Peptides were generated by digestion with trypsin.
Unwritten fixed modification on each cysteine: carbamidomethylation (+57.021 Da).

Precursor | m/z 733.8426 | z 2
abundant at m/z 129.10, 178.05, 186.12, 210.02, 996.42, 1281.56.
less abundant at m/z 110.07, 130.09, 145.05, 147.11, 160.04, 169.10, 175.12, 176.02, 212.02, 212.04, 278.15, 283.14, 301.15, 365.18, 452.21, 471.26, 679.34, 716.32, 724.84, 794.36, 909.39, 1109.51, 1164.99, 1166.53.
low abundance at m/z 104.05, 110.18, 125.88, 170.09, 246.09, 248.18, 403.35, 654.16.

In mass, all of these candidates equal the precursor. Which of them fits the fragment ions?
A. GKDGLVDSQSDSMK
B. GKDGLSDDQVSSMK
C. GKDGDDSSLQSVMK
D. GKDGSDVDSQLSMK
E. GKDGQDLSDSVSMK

B (GKDGLSDDQVSSMK). Match counts for b and y ions: 10 for A, 14 for B, 7 for C, 8 for D and 8 for E.

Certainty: confident, 99%
Fragment annotation:
mz,ion
104.05,M immonium
129.10,y1-H2O+
130.09,y1-NH3+
147.11,y1+
169.10,b2-NH3+
186.12,b2+
278.15,y2+
283.14,b3-H2O+
301.15,b3+
365.18,y3+
452.21,y4+
471.26,b5+
679.34,y6+
724.84,p-H2O++
794.36,y7+
909.39,y8+
996.42,y9+
1109.51,y10+
1166.53,y11+
1281.56,y12+